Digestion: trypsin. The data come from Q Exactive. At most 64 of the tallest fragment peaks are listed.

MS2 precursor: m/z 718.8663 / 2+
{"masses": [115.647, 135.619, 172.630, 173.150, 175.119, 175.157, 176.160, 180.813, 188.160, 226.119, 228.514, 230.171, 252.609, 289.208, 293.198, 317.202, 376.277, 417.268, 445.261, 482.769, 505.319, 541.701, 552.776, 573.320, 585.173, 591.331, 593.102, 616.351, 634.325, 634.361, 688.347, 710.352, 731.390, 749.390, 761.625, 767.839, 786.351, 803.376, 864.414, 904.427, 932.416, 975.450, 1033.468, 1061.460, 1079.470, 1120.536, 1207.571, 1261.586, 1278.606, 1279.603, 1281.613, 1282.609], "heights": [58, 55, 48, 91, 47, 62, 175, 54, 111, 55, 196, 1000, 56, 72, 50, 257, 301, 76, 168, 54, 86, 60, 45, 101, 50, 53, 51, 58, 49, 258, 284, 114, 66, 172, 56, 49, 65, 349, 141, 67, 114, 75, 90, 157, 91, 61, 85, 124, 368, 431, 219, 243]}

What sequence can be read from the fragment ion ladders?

The neutral mass is 1435.718 Da for the 2+ precursor at m/z 718.8663.

y series, read from the C-terminus, beginning at water plus a proton (19.018):
y1 376.277: +357.259 = K(+229.16)
y2 505.319: +129.042 = E
y3 634.361: +129.042 = E
y4 749.390: +115.029 = D
y5 864.414: +115.024 = D
y7 1120.536: +256.122 = perhaps Q + Q
The whole peptide (MH+) lies 316.19 above the last y ion, matching S with the terminal +229.16

b ions in order from the N-terminus, measured from a proton (1.007):
b1 317.202: +316.195 = S with the terminal +229.16
b2 445.261: +128.059 = Q
b3 573.320: +128.059 = Q
b4 688.347: +115.027 = D
b5 803.376: +115.029 = D
b6 932.416: +129.040 = E
b7 1061.460: +129.044 = E
Interval from the last b ion to the full peptide (MH+ less H2O): 357.25 = K(+229.16)

For the matched peptide, [TMT6plex]-SQQDDEEK[TMT6plex], the calculated mass is 1435.720 Da.

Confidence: 0.99
Ions assigned: intact tag = 230.171, a1 = 289.208, b1 = 317.202, y1 = 376.277, a2 = 417.268, b2 = 445.261, y2 = 505.319, b3 = 573.320, y3-H2O = 616.351, y3 = 634.361, b4 = 688.347, prec-NH3(2+) = 710.352, y4 = 749.390, b5-NH3 = 786.351, b5 = 803.376, y5 = 864.414, a6 = 904.427, b6 = 932.416, y6-NH3 = 975.450, a7 = 1033.468, b7 = 1061.460, y7 = 1120.536